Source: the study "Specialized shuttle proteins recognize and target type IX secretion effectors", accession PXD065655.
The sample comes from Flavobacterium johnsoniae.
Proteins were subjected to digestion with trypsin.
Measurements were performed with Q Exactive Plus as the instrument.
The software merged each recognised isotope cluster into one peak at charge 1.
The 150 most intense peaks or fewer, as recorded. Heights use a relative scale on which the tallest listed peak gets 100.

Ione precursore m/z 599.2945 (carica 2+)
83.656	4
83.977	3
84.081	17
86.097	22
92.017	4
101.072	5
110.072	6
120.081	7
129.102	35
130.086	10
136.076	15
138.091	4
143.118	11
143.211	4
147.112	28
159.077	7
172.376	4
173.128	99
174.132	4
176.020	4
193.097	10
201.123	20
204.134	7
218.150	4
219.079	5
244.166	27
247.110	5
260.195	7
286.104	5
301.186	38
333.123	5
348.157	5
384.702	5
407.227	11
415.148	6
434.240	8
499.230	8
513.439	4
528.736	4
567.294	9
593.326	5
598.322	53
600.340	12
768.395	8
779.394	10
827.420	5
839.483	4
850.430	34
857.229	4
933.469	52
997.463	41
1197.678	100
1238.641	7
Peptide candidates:
* TVM(ox)AE(cam)SVYPK 90%
Mods: oxidation on M3 and carbamidomethylation on E5; Molecular formula: C52H84N12O18S; Explained intensity: 54%; Cleavages seen: 7 of 9; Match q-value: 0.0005
Peaks accounted for: 84.081 is Imm-K-NH3, 129.102 is y_1-H2O, 130.086 is y_1-NH3, 136.076 is Imm-Y, 147.112 is y_1, 173.128 is a_2, 174.132 is a_2 iso1, 201.123 is b_2, 219.079 is internal M(ox)A, 244.166 is y_2, 247.110 is internal VM(ox), 348.157 is b_3, 407.227 is y_3, 499.230 is y_8++, 567.294 is p-CH4SO++, 593.326 is y_5, 779.394 is y_6, 850.430 is y_7, 933.469 is y_8-CH4SO, 997.463 is y_8